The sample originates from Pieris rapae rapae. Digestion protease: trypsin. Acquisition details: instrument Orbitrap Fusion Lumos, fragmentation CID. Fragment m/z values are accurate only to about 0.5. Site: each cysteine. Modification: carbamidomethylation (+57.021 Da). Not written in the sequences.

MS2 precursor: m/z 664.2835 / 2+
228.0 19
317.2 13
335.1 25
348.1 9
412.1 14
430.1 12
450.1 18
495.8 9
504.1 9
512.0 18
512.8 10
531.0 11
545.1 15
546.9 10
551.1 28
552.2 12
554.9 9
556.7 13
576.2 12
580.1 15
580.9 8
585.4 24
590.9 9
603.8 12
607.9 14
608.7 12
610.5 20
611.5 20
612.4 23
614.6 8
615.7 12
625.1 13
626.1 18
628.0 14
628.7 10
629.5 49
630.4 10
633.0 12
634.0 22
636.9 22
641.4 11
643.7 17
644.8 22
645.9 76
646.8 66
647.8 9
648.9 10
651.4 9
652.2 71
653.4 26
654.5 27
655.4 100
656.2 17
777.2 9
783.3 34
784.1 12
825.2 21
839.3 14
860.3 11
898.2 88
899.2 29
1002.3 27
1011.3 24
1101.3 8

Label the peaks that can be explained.
y2 at 335.1; y3 at 450.1; y4 at 551.1; y5 at 652.2; y6 at 783.3; y7 at 898.2; y8 at 1011.3; y10²⁺ at 585.4; b4 at 317.2; b5 at 430.1; b6 at 545.1; b8 at 777.2; b3-H2O at 228.0; b5-H2O at 412.1; b9-H2O at 860.3; precursor-H2O²⁺ at 655.4; y4 iso1 at 552.2; y6 iso1 at 784.1; y7 iso1 at 899.2

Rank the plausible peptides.
  GTSALDMTTDCR, 99%

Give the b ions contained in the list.
b4, b5, b6 and b8.

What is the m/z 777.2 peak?
At m/z 777.2 the ion is b8, which denotes the first 8 residues (GTSALDMT), charge 1+.

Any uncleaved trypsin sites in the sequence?
Zero missed sites.

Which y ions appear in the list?
y2, y3, y4, y5, y6, y7, y8 and y10.